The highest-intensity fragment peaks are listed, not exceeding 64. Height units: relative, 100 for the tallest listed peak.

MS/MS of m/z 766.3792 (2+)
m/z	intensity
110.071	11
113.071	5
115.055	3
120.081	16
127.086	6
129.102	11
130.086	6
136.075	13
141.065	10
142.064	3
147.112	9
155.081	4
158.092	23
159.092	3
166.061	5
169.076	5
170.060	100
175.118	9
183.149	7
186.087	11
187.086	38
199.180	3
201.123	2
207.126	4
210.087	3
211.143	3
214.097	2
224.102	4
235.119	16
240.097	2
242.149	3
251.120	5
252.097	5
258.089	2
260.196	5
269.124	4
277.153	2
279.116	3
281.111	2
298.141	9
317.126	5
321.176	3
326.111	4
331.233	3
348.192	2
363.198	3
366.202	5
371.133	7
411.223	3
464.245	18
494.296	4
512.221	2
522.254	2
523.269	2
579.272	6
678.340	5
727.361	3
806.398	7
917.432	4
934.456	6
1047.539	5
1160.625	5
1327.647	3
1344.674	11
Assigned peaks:
* 147.112 = y1
* 321.176 = y3
* 523.269 = y5
* 727.361 = y7
* 269.124 = b3
* 129.102 = y1-H2O
* 130.086 = y1-NH3
* 252.097 = b3-NH3
* 120.081 = imm. F
What it could be:
1) NGPLEFFGFTTSSK: probable, 90%
PTMs: none; Monoisotopic mass: 1530.7355 Da; Cleavages seen: 5 of 13; Order taken from the database: N1-P3, L4-F7, G8-F9

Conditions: Peptides were generated by digestion with trypsin. Fragmentation: HCD.